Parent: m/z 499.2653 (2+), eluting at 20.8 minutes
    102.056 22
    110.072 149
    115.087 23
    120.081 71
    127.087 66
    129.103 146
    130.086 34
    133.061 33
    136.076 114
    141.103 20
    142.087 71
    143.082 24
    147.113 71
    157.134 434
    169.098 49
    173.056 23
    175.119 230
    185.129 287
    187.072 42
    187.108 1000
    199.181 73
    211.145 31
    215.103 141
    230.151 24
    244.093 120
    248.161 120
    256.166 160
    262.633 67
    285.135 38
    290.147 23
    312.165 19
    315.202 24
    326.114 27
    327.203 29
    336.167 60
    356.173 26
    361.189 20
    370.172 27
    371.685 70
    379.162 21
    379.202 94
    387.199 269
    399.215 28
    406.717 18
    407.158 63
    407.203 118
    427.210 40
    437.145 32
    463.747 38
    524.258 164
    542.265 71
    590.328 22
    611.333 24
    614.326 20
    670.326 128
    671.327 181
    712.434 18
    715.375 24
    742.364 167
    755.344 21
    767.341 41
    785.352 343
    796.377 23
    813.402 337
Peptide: ALAAFHPDR - secure, 99%
Formula: C45H68N14O12
Precursor error: +1.9 ppm
Explained intensity: 49%
Bond coverage: 8 of 8
Species: Mycobacterium tuberculosis
Neutral mass: 996.516 Da
Termini: one end was not made by the enzyme
What each peak is:
157.134 a2
813.402 y7
185.129 b2
387.199 y3
175.119 y1
671.327 y5
742.364 y6
524.258 y4
256.166 b3
110.072 immonium H
407.203 y7(2+)
120.081 immonium F
371.685 y6(2+)
262.633 y4(2+)
336.167 y5(2+)
427.210 internal-AAFH
285.135 internal-FH
463.747 y8(2+)
327.203 b4
370.172 y3-NH3
356.173 internal-AFH
143.082 internal-AA
611.333 b6
115.087 internal-AA-CO
796.377 y7-NH3
290.147 y2

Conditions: The study's record names Homo sapiens and Mycobacterium tuberculosis H37Rv. Conditions of this sample: material: exhaled breath condensate; extract: total protein, trypsin digest. Proteolytic enzyme: trypsin. Tandem mass spectra were obtained on Q Exactive HF-X.